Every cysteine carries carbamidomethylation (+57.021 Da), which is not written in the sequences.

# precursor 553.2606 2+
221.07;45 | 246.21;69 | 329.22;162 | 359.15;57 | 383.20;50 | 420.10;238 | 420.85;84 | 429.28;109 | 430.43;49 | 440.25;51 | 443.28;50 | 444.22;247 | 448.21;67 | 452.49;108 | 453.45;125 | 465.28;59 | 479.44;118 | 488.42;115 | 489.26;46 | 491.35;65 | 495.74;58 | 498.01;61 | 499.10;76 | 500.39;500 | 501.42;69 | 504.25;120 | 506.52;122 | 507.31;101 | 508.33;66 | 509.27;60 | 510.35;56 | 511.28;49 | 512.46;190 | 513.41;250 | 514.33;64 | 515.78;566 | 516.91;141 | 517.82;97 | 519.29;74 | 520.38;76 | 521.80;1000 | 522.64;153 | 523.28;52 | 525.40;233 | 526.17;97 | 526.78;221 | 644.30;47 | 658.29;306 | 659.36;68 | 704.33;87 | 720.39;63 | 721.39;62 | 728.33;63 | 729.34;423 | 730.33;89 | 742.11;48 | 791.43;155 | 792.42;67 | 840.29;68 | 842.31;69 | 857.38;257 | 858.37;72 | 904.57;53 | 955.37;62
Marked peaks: {"329.22": "y3", "444.22": "y4", "658.29": "y6", "729.34": "y7", "857.38": "y8", "429.28": "y8++", "448.21": "b4", "840.29": "y8-NH3", "359.15": "b3-H2O", "644.30": "b6-H2O", "221.07": "a2", "659.36": "y6 isotope", "730.33": "y7 isotope", "858.37": "y8 isotope"}
ID: FTQADVDSGR(+10)
Assignment confidence: 99%
Modified residues: a heavy SILAC label on R10
Error: -0.8 ppm
Matched intensity: 24%
Bonds covered: 5 of 9
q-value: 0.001
Observed mass: 1104.507 Da

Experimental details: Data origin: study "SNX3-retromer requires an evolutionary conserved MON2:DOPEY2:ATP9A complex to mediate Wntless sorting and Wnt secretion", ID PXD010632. The specimen is from Homo sapiens. SILAC-labelled (light/medium/heavy) RPE-1 cells lysed in NP40 buffer; GFP nanotrap immunoisolation; pooled beads eluted in LDS buffer; SDS-PAGE separation; LC-MS/MS on LTQ Orbitrap Velos. The sample: strain: RPE-1; material: cell lysate; extract: GFP nanotrap immunoprecipitation; silac channels: GFP (light), GFP-SNX3 (medium), GFP-SNX12 (heavy). Proteins were digested with trypsin. Instrument = LTQ Orbitrap Velos; fragmentation = CID. Fragments were measured at unit resolution, so match them within 0.5 m/z.